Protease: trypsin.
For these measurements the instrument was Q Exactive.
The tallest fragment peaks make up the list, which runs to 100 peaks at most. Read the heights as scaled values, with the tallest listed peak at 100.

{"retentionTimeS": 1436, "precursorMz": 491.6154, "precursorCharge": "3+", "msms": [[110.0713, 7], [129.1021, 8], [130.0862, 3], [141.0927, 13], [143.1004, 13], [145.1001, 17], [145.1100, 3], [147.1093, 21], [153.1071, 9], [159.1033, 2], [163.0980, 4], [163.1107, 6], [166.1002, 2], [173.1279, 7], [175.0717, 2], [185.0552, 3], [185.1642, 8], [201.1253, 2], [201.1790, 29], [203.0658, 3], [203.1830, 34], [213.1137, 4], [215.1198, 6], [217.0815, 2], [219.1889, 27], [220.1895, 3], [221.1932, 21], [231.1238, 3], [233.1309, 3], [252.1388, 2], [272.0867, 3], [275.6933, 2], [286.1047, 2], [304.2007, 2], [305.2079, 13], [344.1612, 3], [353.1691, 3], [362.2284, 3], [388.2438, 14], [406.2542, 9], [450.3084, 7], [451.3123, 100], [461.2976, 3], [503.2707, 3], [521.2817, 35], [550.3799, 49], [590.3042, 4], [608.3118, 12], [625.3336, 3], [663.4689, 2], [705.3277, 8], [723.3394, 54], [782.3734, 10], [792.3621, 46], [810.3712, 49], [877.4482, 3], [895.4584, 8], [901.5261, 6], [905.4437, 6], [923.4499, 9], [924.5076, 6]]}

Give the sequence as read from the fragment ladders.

Precursor m/z 491.6154, charge 3+, neutral mass 1471.824 Da.

The y ladder begins at 19.018 (water plus a proton) and is read from the C-terminus:
y1 451.3123: +432.2945 = K(+304.21)
y2 550.3799: +99.0676 = V
y3 663.4689: +113.0890 = L/I
How far from the last y ion to MH+? 809.36 = residues left unassigned

b ions read from the N-terminal end; the starting point is a proton (1.007):
b1 406.2542: +405.2469 = T with the terminal +304.21
b2 521.2817: +115.0275 = D
b3 608.3118: +87.0301 = S
b4 723.3394: +115.0276 = D
b5 810.3712: +87.0318 = S
b6 923.4499: +113.0787 = L/I
Gap from the last b ion to MH+ - H2O: 531.37 = a gap that may be K(+304.21) + V (this step gives no order)

Matched to (itraq8)-TDSDSLVK(itraq8), 1471.834 Da calc. Note that the steps do not separate L from I.

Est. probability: 0.99
Peak assignments:
185.06 internal DS-H2O
203.07 internal DS
275.69 y2^2
305.21 cleaved tag
406.25 b1
451.31 y1
503.27 b2-H2O
521.28 b2
550.38 y2
590.30 b3-H2O
608.31 b3
663.47 y3
705.33 b4-H2O
723.34 b4
782.37 a5
792.36 b5-H2O
810.37 b5
895.46 a6
905.44 b6-H2O
923.45 b6